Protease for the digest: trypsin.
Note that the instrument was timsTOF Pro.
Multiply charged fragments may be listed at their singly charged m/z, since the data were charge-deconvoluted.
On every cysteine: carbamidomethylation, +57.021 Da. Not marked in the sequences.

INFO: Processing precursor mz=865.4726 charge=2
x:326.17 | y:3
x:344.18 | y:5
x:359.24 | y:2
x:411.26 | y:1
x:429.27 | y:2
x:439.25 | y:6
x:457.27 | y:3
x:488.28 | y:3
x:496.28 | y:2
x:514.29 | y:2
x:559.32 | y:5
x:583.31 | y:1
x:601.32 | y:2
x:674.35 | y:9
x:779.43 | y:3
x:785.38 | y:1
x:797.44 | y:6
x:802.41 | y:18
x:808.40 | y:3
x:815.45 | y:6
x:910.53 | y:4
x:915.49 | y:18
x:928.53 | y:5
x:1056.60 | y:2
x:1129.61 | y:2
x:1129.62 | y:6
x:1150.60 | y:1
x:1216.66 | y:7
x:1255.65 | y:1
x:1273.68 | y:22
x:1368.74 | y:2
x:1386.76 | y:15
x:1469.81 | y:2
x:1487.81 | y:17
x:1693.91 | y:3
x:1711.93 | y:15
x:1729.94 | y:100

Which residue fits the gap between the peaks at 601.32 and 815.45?
The gap comes to 214.13. The residue that fits is lysine (K) with hydroxyisobutyrylation, residue mass 214.13.

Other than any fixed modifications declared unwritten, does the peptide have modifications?
Yes, namely hydroxyisobutyrylation on K7.

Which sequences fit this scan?
1. ELTIGSK[hydroxyisobutyryl]LQDAEIAR, probability 0.90

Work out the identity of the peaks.
326.17: b3-H2O, 344.18: b3, 359.24: y3, 429.27: a4, 439.25: b4-H2O, 457.27: b4, 488.28: y4, 496.28: b5-H2O, 514.29: b5, 559.32: y5, 583.31: b6-H2O, 601.32: b6, 674.35: y6, 785.38: y7-NH3, 797.44: b7-H2O, 802.41: y7, 815.45: b7, 910.53: b8-H2O, 915.49: y8, 928.53: b8, 1056.60: b9, 1129.62: y9, 1216.66: y10, 1255.65: y11-H2O, 1273.68: y11, 1368.74: y12-H2O, 1386.76: y12, 1469.81: y13-H2O, 1487.81: y13, 1729.94: precursor

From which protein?
Protein S100-A6 (S100a6, P14069), residues 41 to 55.

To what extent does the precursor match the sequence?
Expected m/z 865.4702; deviation +2.8 ppm.

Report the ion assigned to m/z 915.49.
m/z 915.49: y8, the last 8 residues (LQDAEIAR), charge 1+.